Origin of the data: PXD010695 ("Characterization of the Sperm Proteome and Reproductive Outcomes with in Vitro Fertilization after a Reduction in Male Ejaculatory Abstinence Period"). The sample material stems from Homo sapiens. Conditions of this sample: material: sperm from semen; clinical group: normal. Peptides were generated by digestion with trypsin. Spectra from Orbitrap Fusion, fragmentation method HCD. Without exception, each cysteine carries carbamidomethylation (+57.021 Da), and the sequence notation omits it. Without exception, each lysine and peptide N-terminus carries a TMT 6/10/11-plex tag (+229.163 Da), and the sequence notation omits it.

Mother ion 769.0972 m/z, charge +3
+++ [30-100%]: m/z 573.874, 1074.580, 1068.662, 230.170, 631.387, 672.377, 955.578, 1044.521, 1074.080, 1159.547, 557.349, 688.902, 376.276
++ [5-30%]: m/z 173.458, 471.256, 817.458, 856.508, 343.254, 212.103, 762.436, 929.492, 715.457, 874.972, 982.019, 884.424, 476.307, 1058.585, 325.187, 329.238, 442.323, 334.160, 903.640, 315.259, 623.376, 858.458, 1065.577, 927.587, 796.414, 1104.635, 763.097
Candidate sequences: {"IVDDWAN(+0.98)DGWGLKK": "firm"}
Formula: C98[13C]12H168N21[15N]3O29
Calculated monoisotopic mass: 2304.2723 Da
Precursor error: -1.1 ppm
Matched intensity: 53%
Cleavages seen: 10 of 13
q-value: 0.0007
Species: Homo sapiens
Measured neutral mass: 2304.270 Da
Fragment annotation: y1 (376.276); y4 (903.640); y6^2 (573.874); y7^2 (631.387); y8^2 (688.902); y10^2 (817.458); y11^2 (874.972); y13^2 (982.019); b1 (343.254); b2 (442.323); b3 (557.349); b4 (672.377); b5 (858.458); b6 (929.492); b7 (1044.521); b8 (1159.547); a1 (315.259); prec-18^3 (763.097); cleaved tag (230.170)